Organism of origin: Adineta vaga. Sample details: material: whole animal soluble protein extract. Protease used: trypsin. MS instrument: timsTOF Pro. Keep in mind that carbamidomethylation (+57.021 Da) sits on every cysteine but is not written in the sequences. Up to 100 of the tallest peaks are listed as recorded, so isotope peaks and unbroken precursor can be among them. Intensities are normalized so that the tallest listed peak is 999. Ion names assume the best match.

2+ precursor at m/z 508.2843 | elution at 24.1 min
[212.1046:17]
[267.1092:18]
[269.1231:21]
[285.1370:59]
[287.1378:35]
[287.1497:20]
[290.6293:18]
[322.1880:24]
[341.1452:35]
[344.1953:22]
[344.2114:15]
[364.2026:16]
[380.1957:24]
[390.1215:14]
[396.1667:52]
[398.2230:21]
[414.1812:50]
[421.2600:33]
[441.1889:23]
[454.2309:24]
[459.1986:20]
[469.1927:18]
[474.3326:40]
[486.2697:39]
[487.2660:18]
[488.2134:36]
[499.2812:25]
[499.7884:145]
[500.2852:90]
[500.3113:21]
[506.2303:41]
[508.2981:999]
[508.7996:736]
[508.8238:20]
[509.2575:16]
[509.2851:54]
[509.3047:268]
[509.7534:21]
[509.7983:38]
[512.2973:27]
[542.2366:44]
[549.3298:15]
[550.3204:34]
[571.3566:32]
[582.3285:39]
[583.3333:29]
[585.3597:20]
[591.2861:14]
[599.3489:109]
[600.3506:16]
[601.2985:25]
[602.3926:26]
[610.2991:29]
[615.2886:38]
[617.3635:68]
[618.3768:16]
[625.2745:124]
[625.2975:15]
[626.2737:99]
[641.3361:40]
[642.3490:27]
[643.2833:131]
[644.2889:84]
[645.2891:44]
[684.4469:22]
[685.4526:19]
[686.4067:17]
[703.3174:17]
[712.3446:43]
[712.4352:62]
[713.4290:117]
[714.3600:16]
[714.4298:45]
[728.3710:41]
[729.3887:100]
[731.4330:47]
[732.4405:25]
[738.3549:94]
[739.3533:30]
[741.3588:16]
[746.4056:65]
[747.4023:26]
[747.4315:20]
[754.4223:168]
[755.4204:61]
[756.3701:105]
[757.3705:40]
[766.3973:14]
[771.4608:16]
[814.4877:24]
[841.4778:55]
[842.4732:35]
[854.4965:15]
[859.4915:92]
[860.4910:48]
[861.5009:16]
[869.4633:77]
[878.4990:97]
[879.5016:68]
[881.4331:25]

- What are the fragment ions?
  y4 (474.3326), y5 (602.3926), y6 (731.4330), y7 (878.4990), b2 (285.1370), b3 (414.1812), b4 (542.2366), b5 (643.2833), b6 (756.3701), b7 (869.4633), y5-NH3 (585.3597), y6-H2O (713.4290), b3-H2O (396.1667), b5-H2O (625.2745), b6-H2O (738.3549), a5 (615.2886), p-H2O++ (499.2812), internal-FEQT (506.2303), b5-H2O isotope (626.2737), b5 isotope (644.2889), b5 2nd isotope (645.2891), y6-H2O isotope (714.4298), y6 isotope (732.4405), b6-H2O isotope (739.3533), b6 isotope (757.3705), y7 isotope (879.5016)

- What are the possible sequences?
  HFEQTLLK
Probability correct: 99%

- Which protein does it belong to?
  NOC3-like protein (B2ZF82), residues 291 to 298 (shared; other genes: 6).

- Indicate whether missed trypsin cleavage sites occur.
  None.